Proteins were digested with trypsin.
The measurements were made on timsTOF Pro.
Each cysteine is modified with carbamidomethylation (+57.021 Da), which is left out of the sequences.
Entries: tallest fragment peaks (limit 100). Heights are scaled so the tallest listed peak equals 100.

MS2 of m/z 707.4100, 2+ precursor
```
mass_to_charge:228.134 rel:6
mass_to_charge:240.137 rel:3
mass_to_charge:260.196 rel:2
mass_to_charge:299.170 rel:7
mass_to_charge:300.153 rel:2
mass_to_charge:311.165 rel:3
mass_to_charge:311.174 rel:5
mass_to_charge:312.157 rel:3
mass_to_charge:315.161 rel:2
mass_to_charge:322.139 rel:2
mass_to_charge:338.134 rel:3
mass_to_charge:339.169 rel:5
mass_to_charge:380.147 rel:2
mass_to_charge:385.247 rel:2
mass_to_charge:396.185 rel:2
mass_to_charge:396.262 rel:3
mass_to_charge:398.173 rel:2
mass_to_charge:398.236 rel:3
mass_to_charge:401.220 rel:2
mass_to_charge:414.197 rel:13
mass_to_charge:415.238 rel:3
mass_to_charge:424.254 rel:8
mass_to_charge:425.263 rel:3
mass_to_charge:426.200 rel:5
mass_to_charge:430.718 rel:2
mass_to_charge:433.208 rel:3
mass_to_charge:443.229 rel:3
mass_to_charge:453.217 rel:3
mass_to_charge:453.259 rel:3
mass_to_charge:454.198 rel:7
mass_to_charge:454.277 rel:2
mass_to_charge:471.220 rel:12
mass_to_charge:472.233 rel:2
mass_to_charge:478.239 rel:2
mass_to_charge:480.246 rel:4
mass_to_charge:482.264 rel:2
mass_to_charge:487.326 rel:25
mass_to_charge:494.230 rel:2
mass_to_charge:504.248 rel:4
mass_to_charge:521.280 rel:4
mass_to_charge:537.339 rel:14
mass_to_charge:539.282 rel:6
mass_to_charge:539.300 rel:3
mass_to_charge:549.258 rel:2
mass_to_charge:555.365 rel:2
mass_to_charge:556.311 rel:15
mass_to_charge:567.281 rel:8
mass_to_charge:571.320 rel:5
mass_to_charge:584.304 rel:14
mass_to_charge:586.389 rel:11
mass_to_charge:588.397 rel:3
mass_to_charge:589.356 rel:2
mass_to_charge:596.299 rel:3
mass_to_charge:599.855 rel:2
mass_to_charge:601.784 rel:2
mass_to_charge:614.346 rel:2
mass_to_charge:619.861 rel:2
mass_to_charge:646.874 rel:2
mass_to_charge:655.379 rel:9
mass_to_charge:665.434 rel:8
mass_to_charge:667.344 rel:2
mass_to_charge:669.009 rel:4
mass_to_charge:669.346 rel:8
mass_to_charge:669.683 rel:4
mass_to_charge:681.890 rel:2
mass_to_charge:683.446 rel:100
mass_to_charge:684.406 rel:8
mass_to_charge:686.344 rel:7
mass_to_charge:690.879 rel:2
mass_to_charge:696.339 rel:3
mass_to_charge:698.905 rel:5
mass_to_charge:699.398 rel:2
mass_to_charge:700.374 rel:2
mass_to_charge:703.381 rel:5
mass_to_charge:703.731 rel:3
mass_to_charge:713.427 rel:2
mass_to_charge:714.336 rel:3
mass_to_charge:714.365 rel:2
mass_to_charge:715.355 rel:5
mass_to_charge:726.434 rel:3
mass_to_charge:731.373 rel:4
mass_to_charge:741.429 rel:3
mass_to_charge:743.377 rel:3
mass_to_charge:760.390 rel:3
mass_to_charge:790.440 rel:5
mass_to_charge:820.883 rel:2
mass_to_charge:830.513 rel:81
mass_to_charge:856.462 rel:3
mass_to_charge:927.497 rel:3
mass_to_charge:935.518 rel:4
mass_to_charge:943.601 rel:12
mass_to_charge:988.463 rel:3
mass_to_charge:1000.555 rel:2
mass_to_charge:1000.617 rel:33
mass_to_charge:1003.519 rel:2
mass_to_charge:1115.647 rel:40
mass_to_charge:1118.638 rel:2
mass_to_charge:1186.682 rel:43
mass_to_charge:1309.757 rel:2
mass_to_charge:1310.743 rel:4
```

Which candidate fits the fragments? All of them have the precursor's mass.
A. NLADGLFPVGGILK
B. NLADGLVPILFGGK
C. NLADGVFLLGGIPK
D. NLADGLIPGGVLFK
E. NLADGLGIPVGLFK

NLADGLFPVGGILK, choice A.

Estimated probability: 99%
Fragment annotation:
260.196	y2
487.326	y5
586.389	y6
683.446	y7
830.513	y8
943.601	y9
1000.617	y10
1115.647	y11
1186.682	y12
228.134	b2
299.170	b3
414.197	b4
471.220	b5
584.304	b6
731.373	b7
927.497	b9
396.185	b4-H2O
454.198	b5-NH3
567.281	b6-NH3
714.336	b7-NH3
556.311	a6
703.381	a7
300.153	internal-LAD
401.220	internal-FPVG
424.254	internal-PVGGI
433.208	internal-DGLF
537.339	internal-PVGGIL